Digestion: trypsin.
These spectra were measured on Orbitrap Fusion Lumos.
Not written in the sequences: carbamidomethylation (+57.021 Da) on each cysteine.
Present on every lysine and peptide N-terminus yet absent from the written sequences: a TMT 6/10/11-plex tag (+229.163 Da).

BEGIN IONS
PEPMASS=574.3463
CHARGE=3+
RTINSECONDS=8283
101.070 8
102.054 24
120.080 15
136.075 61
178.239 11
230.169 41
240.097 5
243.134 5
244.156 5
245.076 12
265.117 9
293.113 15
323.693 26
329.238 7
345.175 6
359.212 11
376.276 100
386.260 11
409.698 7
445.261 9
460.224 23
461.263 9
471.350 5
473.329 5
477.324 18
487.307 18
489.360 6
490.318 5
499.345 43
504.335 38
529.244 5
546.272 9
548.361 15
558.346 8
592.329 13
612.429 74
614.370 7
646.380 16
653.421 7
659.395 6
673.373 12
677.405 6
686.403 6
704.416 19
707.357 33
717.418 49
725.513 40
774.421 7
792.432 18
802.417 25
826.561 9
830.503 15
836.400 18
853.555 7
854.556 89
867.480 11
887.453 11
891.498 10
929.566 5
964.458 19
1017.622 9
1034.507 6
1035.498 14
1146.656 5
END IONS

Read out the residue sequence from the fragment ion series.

The 3+ precursor at m/z 574.3463 corresponds to a neutral mass of 1720.017 Da.

Stepping through the y ions from the C-terminus, beginning from water plus a proton (19.018):
y1 376.276: +357.258 = K(+229.16)
y2 504.335: +128.059 = Q
y4 704.416: +200.081 = possibly A + E
y5 867.480: +163.064 = Y
From the last y ion to the intact peptide (MH+): 853.54 = a gap that this step does not resolve

b series, N-terminal residue first, counted from a proton (1.007):
b1 329.238: +328.231 = V with the terminal +229.16
b2 386.260: +57.022 = G
b3 499.345: +113.085 = L/I
b4 612.429: +113.084 = L/I
b5 725.513: +113.084 = L/I
b6 854.556: +129.043 = E
b7 1017.622: +163.066 = Y
b8 1146.656: +129.034 = E
From the final b ion to the full peptide (MH+, water subtracted): 556.36 = a gap that this step does not resolve

From b 1146.656, y 504.335 and the neutral mass: 71.04 = A

The matching sequence is VGLLLEYEAQK, which has a calculated mass of 1720.018 Da. The masses do not tell L from I, so that choice is not read from the ladders.

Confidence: 99%
Ion assignments:
376.276: y1
854.556: b6
612.429: b4
136.075: Y immonium
499.345: b3
230.169: tag ion
725.513: b5
504.335: y2
102.054: E immonium
704.416: y4
487.307: y2-NH3
293.113: internal EY
867.480: y5
386.260: b2
265.117: internal EY-CO
1017.622: b7
826.561: a6
101.070: Q immonium
558.346: y3-NH3
329.238: b1
686.403: y4-H2O
471.350: a3
244.156: y2-NH3 2+
243.134: internal LE
1146.656: b8
Further peaks fit a co-eluting peptide: VGLM[Oxidation]AIVDEATK, charge 3, m/z 574.34; its peaks: y2 477.324, y3 548.361, b4 646.380, y4 677.405, b5 717.418, y5 792.432, b6 830.503, y6 891.498, b7 929.566